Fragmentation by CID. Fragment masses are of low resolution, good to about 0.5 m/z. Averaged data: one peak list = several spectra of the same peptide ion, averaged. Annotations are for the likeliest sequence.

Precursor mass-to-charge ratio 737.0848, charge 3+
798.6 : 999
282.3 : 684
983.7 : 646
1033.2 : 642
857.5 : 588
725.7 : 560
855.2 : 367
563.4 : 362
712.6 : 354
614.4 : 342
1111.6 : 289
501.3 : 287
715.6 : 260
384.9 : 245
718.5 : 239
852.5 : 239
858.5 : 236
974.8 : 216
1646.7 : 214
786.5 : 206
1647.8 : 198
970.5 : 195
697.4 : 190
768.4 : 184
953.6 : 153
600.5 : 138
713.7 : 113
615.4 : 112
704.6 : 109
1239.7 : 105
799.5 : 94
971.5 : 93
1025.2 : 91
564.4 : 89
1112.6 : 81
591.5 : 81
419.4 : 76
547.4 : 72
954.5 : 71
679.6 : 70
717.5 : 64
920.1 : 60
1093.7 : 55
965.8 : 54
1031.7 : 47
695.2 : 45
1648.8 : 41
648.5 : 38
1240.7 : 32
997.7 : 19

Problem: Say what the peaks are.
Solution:
282.3	y2 2+
501.3	b3
547.4	y8-H2O 2+
563.4	y2
564.4	y2 13C
591.5	b10-H2O 2+
600.5	b10 2+
614.4	b4
615.4	b4 13C
679.6	b12 2+
697.4	b5-H2O
712.6	y11 2+
768.4	b6-H2O
786.5	b6
798.6	y13 2+
852.5	y5
855.2	y14 2+
857.5	b7
858.5	b7 13C
953.6	y6
954.5	y6 13C
970.5	b8
971.5	b8 13C
974.8	y16-H2O 2+
983.7	y16 2+
1093.7	y8-H2O
1111.6	y8
1112.6	y8 13C
1239.7	y9
1240.7	y9 13C
1646.7	b15
1647.8	b15 13C

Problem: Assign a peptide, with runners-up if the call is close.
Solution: (+144.10)-VEQITAALQTGTSSDK(+144.10)K(+144.10)
Confidence: very strong

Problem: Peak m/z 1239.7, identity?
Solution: What appears at m/z 1239.7 is y9, namely the last 9 residues (QTGTSSDKK), charge 1+.

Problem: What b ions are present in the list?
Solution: b3, b4, b6, b7, b8, b10, b12 and b15.

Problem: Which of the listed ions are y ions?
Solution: y2, y5, y6, y8, y9, y11, y13, y14 and y16.

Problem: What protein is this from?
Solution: Beta carbonic anhydrase 1, chloroplastic (BCA1, P27140), residues 108 to 124.